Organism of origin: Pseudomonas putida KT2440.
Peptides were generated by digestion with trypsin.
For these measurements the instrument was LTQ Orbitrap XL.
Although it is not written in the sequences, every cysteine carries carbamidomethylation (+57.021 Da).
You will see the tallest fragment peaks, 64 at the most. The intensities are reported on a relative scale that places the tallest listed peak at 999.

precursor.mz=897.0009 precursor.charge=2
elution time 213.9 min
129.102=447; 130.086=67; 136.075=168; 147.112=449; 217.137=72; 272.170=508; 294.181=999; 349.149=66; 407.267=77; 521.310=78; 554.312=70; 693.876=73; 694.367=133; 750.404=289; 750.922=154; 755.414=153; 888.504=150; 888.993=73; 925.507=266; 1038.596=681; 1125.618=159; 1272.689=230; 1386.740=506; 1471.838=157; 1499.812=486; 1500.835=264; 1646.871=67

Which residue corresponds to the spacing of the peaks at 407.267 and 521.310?
The gap equals 114.043 and corresponds to asparagine (N), which has a residue mass of 114.043.

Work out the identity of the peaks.
y1 +K at 147.112 | y2 +F at 294.181 | y3 +L at 407.267 | y4 +N at 521.310 | y6 +SF at 755.414 | b8 at 925.507 | b9 +L at 1038.596 | b10 +S at 1125.618 | b11 +F at 1272.689 | b12 +N at 1386.740 | b12^2 at 693.876 | b13 +L at 1499.812 | b13^2 at 750.404 | b14 +F at 1646.871 | y1-H2O at 129.102 | y1-NH3 at 130.086 | b10-H2O^2 at 554.312 | parent-NH3^2 at 888.504 | SFN internal at 349.149

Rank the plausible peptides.
LGIRDEQLLSFNLFK
Match confidence: 0.99